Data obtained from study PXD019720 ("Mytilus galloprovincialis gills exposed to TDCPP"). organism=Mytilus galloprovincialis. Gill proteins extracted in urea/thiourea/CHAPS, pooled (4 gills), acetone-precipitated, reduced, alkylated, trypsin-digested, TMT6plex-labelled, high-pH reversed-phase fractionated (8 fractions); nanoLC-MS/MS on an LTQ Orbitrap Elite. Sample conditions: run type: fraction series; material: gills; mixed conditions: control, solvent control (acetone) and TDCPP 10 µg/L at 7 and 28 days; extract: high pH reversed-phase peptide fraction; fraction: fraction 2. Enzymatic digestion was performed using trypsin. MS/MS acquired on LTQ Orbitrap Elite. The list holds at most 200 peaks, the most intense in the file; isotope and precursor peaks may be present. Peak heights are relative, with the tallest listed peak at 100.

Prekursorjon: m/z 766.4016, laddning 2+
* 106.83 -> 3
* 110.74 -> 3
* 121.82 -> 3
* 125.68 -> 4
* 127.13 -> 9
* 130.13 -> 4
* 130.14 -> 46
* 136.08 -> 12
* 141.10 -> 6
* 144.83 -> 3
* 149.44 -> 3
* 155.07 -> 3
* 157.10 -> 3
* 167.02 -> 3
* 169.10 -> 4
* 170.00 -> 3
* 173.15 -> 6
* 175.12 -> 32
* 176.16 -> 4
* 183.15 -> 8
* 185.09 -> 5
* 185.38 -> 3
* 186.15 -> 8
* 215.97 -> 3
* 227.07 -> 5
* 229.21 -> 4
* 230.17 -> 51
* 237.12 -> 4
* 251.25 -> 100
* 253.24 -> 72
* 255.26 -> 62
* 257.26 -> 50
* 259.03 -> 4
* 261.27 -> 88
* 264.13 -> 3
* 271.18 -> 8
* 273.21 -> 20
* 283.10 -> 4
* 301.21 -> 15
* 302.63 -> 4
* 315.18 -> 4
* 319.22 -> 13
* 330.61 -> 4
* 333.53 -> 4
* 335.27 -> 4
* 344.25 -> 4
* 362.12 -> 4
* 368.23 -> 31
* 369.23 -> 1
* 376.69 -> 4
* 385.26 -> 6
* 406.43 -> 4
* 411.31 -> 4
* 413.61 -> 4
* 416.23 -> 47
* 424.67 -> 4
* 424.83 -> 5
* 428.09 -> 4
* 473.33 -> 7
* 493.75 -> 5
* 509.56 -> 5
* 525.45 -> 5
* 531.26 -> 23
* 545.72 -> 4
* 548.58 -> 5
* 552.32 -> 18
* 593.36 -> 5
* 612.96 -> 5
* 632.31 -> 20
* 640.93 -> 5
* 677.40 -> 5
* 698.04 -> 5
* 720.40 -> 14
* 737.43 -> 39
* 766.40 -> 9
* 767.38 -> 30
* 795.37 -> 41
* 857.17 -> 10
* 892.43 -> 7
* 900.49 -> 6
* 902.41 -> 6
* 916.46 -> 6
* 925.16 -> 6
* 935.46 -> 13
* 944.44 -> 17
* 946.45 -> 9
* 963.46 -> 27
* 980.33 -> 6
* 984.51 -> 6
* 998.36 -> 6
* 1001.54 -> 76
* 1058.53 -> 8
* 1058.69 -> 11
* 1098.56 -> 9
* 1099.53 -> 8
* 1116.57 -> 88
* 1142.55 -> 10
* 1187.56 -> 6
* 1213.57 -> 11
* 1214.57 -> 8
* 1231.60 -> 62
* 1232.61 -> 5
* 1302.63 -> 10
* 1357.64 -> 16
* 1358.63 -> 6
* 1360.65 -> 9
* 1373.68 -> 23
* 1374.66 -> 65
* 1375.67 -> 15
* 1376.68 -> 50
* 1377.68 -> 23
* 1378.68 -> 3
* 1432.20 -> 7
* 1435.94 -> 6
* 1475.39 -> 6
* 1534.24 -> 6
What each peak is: 175.12: y1 +R, 385.26: y3 +PL, 737.43: y7, 900.49: y8 +Y, 1001.54: y9 +T, 1116.57: y10 +D, 1231.60: y11 +N(deam), 301.21: b1 +(tmt)-A, 416.23: b2 +N(deam), 531.26: b3 +D, 632.31: b4 +T, 795.37: b5 +Y, 892.43: b6 +P, 963.46: b7 +A, 271.18: y2-NH3, 368.23: y3-NH3, 552.32: y5-NH3, 720.40: y7-NH3, 984.51: y9-NH3, 1098.56: y10-H2O, 1099.53: y10-NH3, 273.21: a1, 767.38: a5, 935.46: a7, 141.10: internal PA-CO, 157.10: internal PS-CO, 169.10: internal PA, 185.09: internal PS, 136.08: imm Y, 230.17: tag ion, 127.13: reporter ion, 130.13: reporter ion, 130.14: reporter ion, 369.23: y3-NH3 iso1, 1232.61: y11 iso1
Top hit: (tmt)-AN(deam)DTYPAPSPLR, very high, 99%
PTMs: a TMT 6/10/11-plex tag on the N-terminus and deamidation on N2; Explained intensity: 45%; Backbone bonds with an ion: 9 of 11; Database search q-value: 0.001; Precursor neutral mass: 1530.789 Da